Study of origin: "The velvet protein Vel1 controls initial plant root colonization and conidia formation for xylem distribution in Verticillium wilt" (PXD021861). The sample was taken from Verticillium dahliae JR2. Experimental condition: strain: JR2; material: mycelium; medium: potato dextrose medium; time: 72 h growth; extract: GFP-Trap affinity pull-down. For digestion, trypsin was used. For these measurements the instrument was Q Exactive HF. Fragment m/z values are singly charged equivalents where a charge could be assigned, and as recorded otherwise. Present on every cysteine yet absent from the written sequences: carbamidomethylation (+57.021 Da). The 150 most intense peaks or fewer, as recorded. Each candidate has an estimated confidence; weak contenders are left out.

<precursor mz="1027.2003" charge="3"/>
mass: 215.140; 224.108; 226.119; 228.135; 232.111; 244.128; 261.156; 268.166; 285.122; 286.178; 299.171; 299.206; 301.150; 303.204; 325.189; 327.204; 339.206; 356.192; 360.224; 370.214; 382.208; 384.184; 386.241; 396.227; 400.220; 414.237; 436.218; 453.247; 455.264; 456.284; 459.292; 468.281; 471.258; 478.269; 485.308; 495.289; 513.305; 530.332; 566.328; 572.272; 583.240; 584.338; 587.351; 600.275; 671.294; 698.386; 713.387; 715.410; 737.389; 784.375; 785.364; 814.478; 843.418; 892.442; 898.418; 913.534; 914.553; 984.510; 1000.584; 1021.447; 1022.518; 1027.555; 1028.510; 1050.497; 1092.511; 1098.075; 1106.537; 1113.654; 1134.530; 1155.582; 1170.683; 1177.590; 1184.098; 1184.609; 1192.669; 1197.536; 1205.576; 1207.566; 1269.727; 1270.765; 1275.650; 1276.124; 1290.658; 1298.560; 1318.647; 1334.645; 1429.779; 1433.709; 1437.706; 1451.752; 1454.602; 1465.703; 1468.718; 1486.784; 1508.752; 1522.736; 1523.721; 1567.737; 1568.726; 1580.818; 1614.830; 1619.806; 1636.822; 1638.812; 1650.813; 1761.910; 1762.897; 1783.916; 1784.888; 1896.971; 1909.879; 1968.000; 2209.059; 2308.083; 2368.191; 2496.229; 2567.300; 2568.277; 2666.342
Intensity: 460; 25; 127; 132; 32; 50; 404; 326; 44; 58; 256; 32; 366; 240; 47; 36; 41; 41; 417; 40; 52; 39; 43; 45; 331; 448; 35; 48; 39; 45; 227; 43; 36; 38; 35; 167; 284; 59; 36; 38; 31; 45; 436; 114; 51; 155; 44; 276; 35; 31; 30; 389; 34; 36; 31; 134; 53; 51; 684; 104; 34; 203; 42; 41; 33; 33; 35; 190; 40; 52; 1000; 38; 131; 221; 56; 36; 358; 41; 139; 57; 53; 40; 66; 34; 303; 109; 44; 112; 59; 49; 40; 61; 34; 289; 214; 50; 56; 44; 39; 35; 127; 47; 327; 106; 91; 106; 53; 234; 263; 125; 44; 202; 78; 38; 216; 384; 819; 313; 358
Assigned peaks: 261.156 y2, 360.224 y3, 459.292 y4, 530.332 y5, 587.351 y6, 715.410 y7, 814.478 y8, 913.534 y9, 1000.584 y10, 1113.654 y11, 1170.683 y12, 1269.727 y13, 1429.779 y14, 1486.784 y15, 1614.830 y17, 1761.910 y18, 1155.582 y23(2+), 1184.098 y24(2+), 2496.229 y25, 2567.300 y26, 2666.342 y27, 215.140 b2, 286.178 b3, 414.237 b4, 513.305 b5, 584.338 b6, 713.387 b7, 1021.447 b10, 1134.530 b11, 1205.576 b12, 1318.647 b13, 1465.703 b14, 1522.736 b15, 1650.813 b17, 1909.879 b19, 244.128 y2-NH3, 698.386 y7-NH3, 1275.650 y26-NH3(2+), 268.166 b3-H2O, 396.227 b4-H2O, 495.289 b5-H2O, 566.328 b6-H2O, 386.241 a4, 485.308 a5, 1106.537 a11, 1290.658 a13, 228.135 internal-QV, 299.171 internal-AQV, 301.150 internal-TAQ, 327.204 internal-VVQ, 356.192 internal-VQGA, 400.220 internal-TAQV, 1184.609 y24(2+) isotope
Suggested sequence: ITAQVAEGDNIAIFGAGCVGLSVVQGAVVNK with a sodium ion in place of a proton (+21.982 Da); the site is not settled
Posterior probability: 0.90
Protein match: S-(hydroxymethyl)glutathione dehydrogenase (BJF96_g2652, A0A2J8FS23)
Position in protein: 188-218
Precursor neutral mass: 3078.579 Da